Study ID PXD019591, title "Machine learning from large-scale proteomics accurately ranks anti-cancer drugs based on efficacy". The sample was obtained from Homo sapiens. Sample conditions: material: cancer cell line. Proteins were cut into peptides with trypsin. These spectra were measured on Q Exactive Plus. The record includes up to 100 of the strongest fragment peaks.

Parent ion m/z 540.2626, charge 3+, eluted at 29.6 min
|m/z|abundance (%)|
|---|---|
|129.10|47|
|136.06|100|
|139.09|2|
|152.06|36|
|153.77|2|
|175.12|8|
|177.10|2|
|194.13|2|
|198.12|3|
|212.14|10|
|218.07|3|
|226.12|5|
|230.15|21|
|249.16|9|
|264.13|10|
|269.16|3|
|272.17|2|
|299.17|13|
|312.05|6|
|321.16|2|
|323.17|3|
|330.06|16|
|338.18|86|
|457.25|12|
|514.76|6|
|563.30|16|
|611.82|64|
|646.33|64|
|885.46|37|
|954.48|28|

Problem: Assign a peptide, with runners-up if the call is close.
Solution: TKS(+79.97)PPQPPRPDYR
Estimated confidence: near certain

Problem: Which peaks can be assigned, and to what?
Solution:
y1: 175.12
int PQ-CO: 198.12
b2-H2O: 212.14
int PQ: 226.12
b2: 230.15
b3-H3PO4: 299.17
int PPQ: 323.17
y2: 338.18
y8²⁺: 514.76
y10²⁺: 611.82
y11-H3PO4²⁺: 646.33

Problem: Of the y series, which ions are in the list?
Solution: y1, y2, y8 and y10.

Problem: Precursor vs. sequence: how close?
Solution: By calculation the m/z is 540.2628, which means an error of -0.3 ppm.

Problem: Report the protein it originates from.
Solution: SH2 domain-containing adapter protein B (SHB, Q15464), residues 16 to 28.

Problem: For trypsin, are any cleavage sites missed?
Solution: 1 in total, after K2.